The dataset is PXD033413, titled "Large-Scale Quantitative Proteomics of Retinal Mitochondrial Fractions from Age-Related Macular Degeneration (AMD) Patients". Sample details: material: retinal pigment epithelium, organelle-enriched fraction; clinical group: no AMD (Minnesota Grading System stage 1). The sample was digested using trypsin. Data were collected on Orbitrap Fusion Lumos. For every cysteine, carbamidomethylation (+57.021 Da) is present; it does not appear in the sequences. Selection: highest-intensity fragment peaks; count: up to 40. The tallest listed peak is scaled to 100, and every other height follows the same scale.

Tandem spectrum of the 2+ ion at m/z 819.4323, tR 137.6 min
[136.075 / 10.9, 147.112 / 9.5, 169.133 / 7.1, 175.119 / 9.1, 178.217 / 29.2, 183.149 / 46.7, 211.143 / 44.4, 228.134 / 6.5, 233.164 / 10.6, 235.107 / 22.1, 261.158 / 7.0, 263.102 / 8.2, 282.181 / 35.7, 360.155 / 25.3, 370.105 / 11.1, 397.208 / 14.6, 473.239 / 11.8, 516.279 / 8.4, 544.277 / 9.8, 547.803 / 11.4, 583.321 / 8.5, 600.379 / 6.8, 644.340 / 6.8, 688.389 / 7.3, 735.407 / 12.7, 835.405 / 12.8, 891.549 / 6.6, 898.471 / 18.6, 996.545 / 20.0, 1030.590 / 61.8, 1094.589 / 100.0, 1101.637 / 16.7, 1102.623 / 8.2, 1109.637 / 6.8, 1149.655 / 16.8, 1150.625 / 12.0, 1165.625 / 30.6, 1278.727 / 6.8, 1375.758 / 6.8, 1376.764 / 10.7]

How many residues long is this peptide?
Length: 15 residues.

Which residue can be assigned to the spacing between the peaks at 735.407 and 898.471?
The gap comes to 163.064. The residue that fits is tyrosine (Y), residue mass 163.063.

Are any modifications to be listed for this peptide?
Yes, this peptide has oxidation on M12.

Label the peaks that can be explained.
147.11 is y1; 735.41 is y7; 898.47 is y8; 1094.59 is y10; 547.80 is y10++; 1165.63 is y11; 583.32 is y11++; 1278.73 is y12; 1375.76 is y13; 688.39 is y13++; 263.10 is b2; 360.16 is b3; 473.24 is b4; 544.28 is b5; 1030.59 is y10-CH4SO; 1101.64 is y11-CH4SO; 235.11 is a2; 516.28 is a5; 183.15 is internal-PI-CO; 211.14 is internal-PI; 282.18 is internal-PIA; 136.08 is imm. Y; 1376.76 is y13 M+1

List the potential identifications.
DFPIAPVYAASM[+15.9949]VLK - 99%

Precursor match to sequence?
Error in ppm: -2.1 (calculated m/z 819.4340).